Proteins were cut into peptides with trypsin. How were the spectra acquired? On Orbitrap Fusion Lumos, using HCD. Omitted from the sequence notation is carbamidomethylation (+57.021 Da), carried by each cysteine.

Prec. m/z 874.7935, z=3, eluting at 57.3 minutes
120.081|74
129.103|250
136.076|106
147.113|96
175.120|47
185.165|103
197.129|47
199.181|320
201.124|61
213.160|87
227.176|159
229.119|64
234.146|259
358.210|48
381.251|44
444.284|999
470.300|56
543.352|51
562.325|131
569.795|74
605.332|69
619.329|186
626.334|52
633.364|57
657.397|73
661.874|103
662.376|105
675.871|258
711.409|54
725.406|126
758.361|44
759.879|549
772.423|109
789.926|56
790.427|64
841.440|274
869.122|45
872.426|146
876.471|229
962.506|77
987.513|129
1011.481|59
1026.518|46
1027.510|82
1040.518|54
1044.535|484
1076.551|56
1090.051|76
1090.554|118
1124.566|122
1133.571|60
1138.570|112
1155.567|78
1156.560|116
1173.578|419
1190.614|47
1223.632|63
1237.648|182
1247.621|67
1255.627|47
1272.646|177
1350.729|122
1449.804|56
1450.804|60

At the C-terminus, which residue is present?
Lysine, written K.

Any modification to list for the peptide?
Negative.

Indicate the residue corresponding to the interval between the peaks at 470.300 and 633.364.
They sit 163.064 apart, and that matches tyrosine (Y) (residue mass 163.063).

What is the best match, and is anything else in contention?
ILKDYKDFDVLVEGNTDNVPISK (prob. 0.99)

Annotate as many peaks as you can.
120.081: imm. F; 129.103: y(1)-H2O; 136.076: imm. Y; 147.113: y(1); 185.165: int VL-CO; 197.129: int VP; 199.181: a(2); 201.124: int IS; 213.160: int VL; 227.176: b(2); 229.119: int VE; 234.146: y(2); 444.284: y(4); 470.300: b(4); 543.352: y(5); 569.795: b(9)^2; 619.329: b(10)^2; 633.364: b(5); 657.397: y(6); 675.871: b(11)^2; 725.406: b(12)^2; 772.423: y(7); 789.926: b(13)^2; 790.427: b(13)^2 M+1; 869.122: precursor-NH3^3; 987.513: y(9); 1026.518: y(10)-H2O; 1027.510: y(10)-NH3; 1040.518: b(18)^2; 1044.535: y(10); 1090.051: b(19)^2; 1090.554: b(19)^2 M+1; 1155.567: y(11)-H2O; 1156.560: y(11)-NH3; 1173.578: y(11); 1237.648: b(10); 1255.627: y(12)-NH3; 1272.646: y(12); 1350.729: b(11); 1449.804: b(12); 1450.804: b(12) M+1